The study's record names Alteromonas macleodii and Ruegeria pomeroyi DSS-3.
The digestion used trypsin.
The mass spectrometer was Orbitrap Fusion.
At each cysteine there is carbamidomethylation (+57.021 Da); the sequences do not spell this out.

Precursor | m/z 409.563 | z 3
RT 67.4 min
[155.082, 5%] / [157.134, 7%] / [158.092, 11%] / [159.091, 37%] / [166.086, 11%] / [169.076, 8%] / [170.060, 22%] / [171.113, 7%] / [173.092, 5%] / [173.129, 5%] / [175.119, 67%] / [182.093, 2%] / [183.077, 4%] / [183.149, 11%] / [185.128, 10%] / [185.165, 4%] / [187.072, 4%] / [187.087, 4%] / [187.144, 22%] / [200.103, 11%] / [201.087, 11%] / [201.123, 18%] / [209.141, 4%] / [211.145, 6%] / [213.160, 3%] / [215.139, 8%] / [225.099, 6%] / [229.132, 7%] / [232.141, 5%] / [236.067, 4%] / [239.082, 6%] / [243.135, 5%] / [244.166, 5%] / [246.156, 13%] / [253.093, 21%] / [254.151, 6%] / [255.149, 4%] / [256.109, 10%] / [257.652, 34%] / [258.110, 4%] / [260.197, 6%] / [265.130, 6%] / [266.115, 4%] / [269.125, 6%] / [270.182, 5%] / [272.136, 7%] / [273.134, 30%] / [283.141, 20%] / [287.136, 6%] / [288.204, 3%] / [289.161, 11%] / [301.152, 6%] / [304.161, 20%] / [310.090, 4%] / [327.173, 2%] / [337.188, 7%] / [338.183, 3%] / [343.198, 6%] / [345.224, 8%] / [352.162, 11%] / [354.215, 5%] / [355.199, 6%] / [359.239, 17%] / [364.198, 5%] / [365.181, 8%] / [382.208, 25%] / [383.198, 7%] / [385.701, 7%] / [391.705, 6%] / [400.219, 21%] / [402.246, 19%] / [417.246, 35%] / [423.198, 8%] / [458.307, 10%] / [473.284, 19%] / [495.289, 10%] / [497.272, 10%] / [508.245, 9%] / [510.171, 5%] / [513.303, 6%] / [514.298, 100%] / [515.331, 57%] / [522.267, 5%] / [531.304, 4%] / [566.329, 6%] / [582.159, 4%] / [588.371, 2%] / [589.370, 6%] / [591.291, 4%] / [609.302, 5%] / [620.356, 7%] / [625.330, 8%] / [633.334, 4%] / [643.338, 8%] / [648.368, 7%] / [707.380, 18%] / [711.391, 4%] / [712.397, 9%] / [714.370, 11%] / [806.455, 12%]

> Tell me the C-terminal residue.
Arginine, symbol R.

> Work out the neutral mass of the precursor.
Applying (m/z − 1.00728) × 3 yields 1225.667 Da.

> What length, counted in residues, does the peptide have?
The peptide is 11 residues long.

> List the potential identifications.
QATVIAEPLER (confident)

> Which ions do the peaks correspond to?
158.092 [y1-17] | 175.119 [y1] | 182.093 [b2-18] | 183.077 [b2-17] | 200.103 [b2] | 257.652 [y4^2] | 283.141 [b3-18] | 287.136 [y2-17] | 301.152 [b3] | 304.161 [y2] | 343.198 [y9^3] | 382.208 [b4-18] | 400.219 [b4] | 417.246 [y3] | 495.289 [b5-18] | 497.272 [y4-17] | 513.303 [b5] | 514.298 [y4] | 566.329 [b6-18] | 625.330 [y5-18] | 643.338 [y5]